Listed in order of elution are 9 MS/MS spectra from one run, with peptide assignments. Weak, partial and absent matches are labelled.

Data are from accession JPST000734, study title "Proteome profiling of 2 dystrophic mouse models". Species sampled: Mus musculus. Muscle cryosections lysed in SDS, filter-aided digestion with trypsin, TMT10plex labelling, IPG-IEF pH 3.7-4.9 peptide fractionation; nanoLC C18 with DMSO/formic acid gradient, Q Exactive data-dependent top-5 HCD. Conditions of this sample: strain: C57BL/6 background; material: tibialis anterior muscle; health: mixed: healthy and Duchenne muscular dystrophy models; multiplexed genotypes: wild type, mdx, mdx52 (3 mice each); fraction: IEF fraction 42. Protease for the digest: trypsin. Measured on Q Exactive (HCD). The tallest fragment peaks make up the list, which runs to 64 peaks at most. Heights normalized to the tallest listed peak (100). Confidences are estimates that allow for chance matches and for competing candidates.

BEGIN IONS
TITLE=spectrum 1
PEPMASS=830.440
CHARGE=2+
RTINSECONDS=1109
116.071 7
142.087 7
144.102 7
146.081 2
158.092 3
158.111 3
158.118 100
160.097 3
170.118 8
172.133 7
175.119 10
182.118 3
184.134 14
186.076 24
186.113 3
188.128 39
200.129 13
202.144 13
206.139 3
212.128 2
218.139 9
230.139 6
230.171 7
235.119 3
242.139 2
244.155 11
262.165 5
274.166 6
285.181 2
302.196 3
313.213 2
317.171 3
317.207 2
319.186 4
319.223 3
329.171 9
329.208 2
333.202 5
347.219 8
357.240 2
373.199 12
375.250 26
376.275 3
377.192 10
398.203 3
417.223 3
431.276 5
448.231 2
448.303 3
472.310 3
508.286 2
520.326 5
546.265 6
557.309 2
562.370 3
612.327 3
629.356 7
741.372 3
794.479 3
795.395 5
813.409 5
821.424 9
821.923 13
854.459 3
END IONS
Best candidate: [TMT6plex]-QRDELIEENQR via the M+1 peak (confidence 65%) / none of these (confidence 35%)
Peak identities: p-NH3++ isotope = 821.923; y1 = 175.119; p-NH3++ = 821.424; cleaved tag = 230.171; b3 = 629.356; y4 = 546.265; b5-NH3 = 854.459; y3 = 417.223; b3-NH3 = 612.327; b4-NH3 = 741.372; y1-NH3 = 158.092; b7++ = 557.309

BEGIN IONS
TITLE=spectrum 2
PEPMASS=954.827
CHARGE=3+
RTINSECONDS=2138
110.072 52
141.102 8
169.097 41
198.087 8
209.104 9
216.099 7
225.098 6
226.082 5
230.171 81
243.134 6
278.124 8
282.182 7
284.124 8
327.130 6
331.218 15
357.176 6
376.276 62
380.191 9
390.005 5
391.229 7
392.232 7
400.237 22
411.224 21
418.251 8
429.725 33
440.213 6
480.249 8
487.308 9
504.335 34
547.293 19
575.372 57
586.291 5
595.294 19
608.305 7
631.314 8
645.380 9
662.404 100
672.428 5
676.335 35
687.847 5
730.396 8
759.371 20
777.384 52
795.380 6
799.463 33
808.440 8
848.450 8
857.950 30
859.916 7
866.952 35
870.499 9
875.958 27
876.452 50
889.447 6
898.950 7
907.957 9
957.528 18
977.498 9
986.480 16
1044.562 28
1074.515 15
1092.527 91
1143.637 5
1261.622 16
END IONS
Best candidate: [TMT6plex]-TSEETVTDPALENTVSSAHSAQK[TMT6plex] via the M+2 peak (confidence 95%)
Peak identities: y4 = 662.404; b8 = 1092.527; cleaved tag = 230.171; y1 = 376.276; y3 = 575.372; b5 = 777.384; imm(H) = 110.072; b6 = 876.452; int. PA = 169.097; b4 = 676.335; y2 = 504.335; y5 = 799.463; y8 = 1044.562; y5++ = 400.237; int. PALE = 411.224; b5-H2O = 759.371; b3 = 547.293; y7 = 957.528; b8-H2O = 1074.515; b1 = 331.218; b7 = 977.498; y2-NH3 = 487.308; y6 = 870.499; int. AH = 209.104; y4-NH3 = 645.380; int. DPA = 284.124; b2 = 418.251; int. NT-H2O = 198.087; int. PA-CO = 141.102; int. NT = 216.099; y5-H2O++ = 391.229; int. PAL = 282.182; int. LE = 243.134; int. HS = 225.098; int. LEN = 357.176; y9 = 1143.637

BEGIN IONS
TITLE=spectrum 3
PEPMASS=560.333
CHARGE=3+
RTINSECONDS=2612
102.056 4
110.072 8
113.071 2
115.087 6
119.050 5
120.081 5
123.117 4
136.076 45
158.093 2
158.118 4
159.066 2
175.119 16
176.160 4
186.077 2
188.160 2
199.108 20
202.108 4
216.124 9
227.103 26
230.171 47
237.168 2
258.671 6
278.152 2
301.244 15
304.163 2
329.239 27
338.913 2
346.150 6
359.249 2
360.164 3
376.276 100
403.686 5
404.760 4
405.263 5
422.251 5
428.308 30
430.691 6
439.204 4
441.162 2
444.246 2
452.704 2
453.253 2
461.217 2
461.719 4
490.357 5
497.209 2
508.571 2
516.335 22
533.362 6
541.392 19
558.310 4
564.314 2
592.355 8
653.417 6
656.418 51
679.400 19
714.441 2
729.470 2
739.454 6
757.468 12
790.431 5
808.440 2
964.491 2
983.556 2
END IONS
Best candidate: [TMT6plex]-VVLDTPEYRK[TMT6plex] via the M+1 peak (confidence 90%)
Peak identities: y1 = 376.276; b4 = 656.418; cleaved tag = 230.171; imm(Y) = 136.076; b2 = 428.308; b1 = 329.239; int. PE = 227.103; int. TP = 199.108; b3 = 541.392; a1 = 301.244; b5 = 757.468; b5-H2O = 739.454; imm(E) = 102.056; y1-NH3 = 359.249; b7 = 983.556; a5 = 729.470

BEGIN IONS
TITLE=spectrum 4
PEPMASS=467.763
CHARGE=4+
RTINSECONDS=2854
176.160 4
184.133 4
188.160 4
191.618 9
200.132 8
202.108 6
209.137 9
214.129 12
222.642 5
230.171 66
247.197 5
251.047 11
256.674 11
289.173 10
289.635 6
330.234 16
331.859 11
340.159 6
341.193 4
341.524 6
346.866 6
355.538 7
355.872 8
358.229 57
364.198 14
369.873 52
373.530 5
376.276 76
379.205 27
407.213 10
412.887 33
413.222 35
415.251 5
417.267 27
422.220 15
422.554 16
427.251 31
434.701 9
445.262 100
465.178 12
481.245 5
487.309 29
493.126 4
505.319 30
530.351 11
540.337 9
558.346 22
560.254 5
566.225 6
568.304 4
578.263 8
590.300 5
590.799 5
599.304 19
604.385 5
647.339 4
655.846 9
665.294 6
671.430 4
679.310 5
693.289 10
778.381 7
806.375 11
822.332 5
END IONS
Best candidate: [TMT6plex]-QSILAIQNEVEK[TMT6plex] with a potassium ion in place of a proton (+37.956 Da) (unlocalised) (confidence 90%)
Peak identities: b2 = 445.262; y1 = 376.276; cleaved tag = 230.171; b1 = 358.229; b2-H2O = 427.251; y2 = 505.319; y2-H2O = 487.309; a2 = 417.267; b3 = 558.346; y8++ = 599.304; a1 = 330.234; a3 = 530.351; y9++ = 655.846; y5-NH3++ = 434.701; b3-H2O = 540.337; y8-NH3++ = 590.799; y3 = 604.385; y8-H2O++ = 590.300; y9-NH3++ = 647.339; b4 = 671.430

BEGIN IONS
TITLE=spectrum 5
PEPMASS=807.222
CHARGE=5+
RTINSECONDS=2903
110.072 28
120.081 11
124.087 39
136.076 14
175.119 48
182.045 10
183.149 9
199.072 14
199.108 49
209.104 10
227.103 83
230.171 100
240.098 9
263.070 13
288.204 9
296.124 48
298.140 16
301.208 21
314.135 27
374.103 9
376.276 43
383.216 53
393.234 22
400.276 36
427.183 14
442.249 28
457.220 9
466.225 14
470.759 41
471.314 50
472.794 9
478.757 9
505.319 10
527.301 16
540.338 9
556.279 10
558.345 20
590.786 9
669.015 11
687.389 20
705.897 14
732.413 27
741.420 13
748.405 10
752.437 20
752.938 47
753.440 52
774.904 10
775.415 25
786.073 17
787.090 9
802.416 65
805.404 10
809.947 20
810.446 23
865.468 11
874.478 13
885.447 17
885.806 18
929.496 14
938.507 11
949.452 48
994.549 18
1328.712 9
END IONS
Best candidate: [TMT6plex]-AVASEDM[Oxidation]PESLPEAEQLLQQHAAIK[TMT6plex]EEIDAHR via the M+2 peak (confidence 90%)
Peak identities: cleaved tag = 230.171; b6 = 802.416; y3 = 383.216; b3 = 471.314; b7 = 949.452; y1 = 175.119; int. PES-H2O = 296.124; b2 = 400.276; imm(H) = 110.072; y11-H2O++ = 732.413; int. PES = 314.135; y19+++ = 810.446; b1 = 301.208; b5 = 687.389; y12++ = 809.947; b4 = 558.345; y15++ = 994.549; y21+++ = 885.806; int. PEA = 298.140; y10++ = 705.897; int. PEAE = 427.183; y14-NH3++ = 929.496; y11++ = 741.420; y13-NH3++ = 865.468; b4-H2O = 540.338

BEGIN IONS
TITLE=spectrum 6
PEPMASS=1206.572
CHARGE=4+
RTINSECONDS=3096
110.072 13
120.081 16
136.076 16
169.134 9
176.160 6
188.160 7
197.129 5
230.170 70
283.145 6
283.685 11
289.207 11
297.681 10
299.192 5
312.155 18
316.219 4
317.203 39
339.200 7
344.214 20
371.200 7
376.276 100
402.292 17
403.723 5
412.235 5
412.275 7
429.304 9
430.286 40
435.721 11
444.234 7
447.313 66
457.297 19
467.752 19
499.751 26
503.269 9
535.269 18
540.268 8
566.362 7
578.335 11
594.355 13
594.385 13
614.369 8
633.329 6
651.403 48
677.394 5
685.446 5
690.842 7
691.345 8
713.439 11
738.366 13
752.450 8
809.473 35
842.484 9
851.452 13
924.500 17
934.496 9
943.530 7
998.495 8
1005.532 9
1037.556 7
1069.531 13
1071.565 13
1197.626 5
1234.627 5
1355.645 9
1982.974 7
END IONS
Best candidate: [TMT6plex]-NLHM[Oxidation]EQAPVDLDQPTSSFHVGTC[Carbamidomethyl]FANAESGTYFDGTGFAK[TMT6plex] via the M+2 peak (confidence 70%) / [TMT6plex]-NLHM[Oxidation]EQAPVDLDQPTSSFHVGTC[Carbamidomethyl]FAN[Deamidated]AESGTYFDGTGFAK[TMT6plex] via the M+1 peak (confidence 15%) / none of these (confidence 15%)
Either deamidation, or the instrument picked a heavier isotope.
Peak identities for the first candidate: y1 = 376.276; cleaved tag = 230.170; y2 = 447.313; y4 = 651.403; y2-NH3 = 430.286; y6 = 809.473; b6++ = 499.751; b1 = 344.214; b2 = 457.297; int. PVD = 312.155; b7++ = 535.269; y7 = 924.500; imm(F) = 120.081; imm(Y) = 136.076; y3 = 594.385; imm(H) = 110.072; b3 = 594.355; y8 = 1071.565; b7 = 1069.531; b5++ = 435.721; b3++ = 297.681; b6-CH4SO = 934.496; a2 = 429.304; b7-CH4SO = 1005.532; int. PV-CO = 169.134; b10++ isotope = 691.345; b6 = 998.495; int. PVDLD = 540.268; y5 = 752.450; a3 = 566.362; b4++ = 371.200; b10++ = 690.842; b9++ = 633.329; y9 = 1234.627; int. PV = 197.129; b4-CH4SO = 677.394; a1 = 316.219

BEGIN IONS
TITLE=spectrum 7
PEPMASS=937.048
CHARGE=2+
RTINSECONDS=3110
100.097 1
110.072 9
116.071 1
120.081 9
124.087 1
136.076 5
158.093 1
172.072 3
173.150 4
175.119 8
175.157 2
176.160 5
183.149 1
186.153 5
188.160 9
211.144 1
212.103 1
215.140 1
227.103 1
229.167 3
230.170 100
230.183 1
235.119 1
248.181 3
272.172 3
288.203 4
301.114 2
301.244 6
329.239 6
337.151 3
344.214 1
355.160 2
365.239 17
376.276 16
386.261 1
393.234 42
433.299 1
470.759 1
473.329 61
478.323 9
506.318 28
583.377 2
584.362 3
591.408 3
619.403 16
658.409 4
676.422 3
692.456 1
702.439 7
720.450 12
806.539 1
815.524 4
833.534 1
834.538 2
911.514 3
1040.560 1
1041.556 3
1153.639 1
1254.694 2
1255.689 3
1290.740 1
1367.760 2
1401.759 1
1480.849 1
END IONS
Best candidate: [TMT6plex]-YILTIEN[Ammonia-loss]GVGQPK[TMT6plex] (confidence 75%) / none of these (confidence 25%)
Peak identities: cleaved tag = 230.170; y2 = 473.329; b1 = 393.234; b2 = 506.318; a1 = 365.239; y1 = 376.276; b3 = 619.403; b4 = 720.450; a2 = 478.323; b4-H2O = 702.439; imm(Y) = 136.076; b5-H2O = 815.524; y4 = 658.409; y3-NH3 = 584.362; b10-NH3 = 1255.689; y7 = 911.514; a3 = 591.408; y10 = 1254.694; y3-H2O = 583.377; a4 = 692.456; b5 = 833.534; y8 = 1040.560; y9 = 1153.639; int. LT = 215.140; y12 = 1480.849

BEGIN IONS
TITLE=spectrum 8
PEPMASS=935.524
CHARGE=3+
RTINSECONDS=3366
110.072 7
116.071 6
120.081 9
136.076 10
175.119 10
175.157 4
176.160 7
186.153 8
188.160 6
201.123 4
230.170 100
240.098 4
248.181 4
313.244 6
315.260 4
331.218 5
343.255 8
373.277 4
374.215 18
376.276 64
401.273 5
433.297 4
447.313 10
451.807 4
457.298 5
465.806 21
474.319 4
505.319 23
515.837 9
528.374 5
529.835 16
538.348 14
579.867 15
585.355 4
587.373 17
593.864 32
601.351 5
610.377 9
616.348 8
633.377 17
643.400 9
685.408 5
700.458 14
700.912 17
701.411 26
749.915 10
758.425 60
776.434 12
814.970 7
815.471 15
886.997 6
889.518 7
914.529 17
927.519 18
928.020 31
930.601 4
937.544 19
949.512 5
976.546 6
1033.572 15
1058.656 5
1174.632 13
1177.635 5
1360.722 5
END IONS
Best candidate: [TMT6plex]-TK[TMT6plex]LEQQVDDLE[Methyl]GSLE[Methyl]QEK[TMT6plex] (confidence 90%)
Peak identities: cleaved tag = 230.170; y1 = 376.276; b9++ = 758.425; b6++ = 593.864; b8++ isotope = 701.411; y2 = 505.319; b4++ = 465.806; y3 = 633.377; b8++ = 700.912; b5++ = 529.835; y7 = 1033.572; y4 = 776.434; b9-NH3++ = 749.915; b7++ = 643.400; y3-NH3 = 616.348; b10++ = 814.970; y5 = 889.518; y6 = 976.546; b5 = 1058.656; b1 = 331.218; b13-H2O++ = 949.512; b4 = 930.601; int. SL = 201.123; b6-NH3++ = 585.355

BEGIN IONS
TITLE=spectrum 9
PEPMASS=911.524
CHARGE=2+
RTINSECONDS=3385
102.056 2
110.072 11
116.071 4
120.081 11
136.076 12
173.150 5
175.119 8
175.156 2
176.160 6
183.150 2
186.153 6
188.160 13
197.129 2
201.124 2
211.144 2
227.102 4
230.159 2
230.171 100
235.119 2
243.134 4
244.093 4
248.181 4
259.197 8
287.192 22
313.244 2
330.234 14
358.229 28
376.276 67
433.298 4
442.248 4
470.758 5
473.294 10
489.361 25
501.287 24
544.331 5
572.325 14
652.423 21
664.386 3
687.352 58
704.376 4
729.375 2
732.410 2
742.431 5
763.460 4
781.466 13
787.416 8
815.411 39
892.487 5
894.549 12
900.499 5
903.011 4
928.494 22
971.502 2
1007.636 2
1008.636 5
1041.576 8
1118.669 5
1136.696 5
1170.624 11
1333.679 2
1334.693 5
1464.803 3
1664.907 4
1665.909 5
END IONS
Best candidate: [TMT6plex]-GAE[Methyl]ADQIIEYLK[TMT6plex] (confidence 90%)
Peak identities: cleaved tag = 230.171; y1 = 376.276; b5 = 687.352; b6 = 815.411; b2 = 358.229; y2 = 489.361; b3 = 501.287; b1 = 287.192; b7 = 928.494; y3 = 652.423; b4 = 572.325; a2 = 330.234; y4 = 781.466; imm(Y) = 136.076; y5 = 894.549; b9 = 1170.624; a3 = 473.294; b8 = 1041.576; a6 = 787.416; a1 = 259.197; a4 = 544.331; a7 = 900.499; y7-NH3 = 1118.669; int. IE = 243.134; p-NH3++ = 903.011; int. DQ = 244.093; y4-H2O = 763.460; y10 = 1464.803; imm(E) = 102.056; b10 = 1333.679; y6 = 1007.636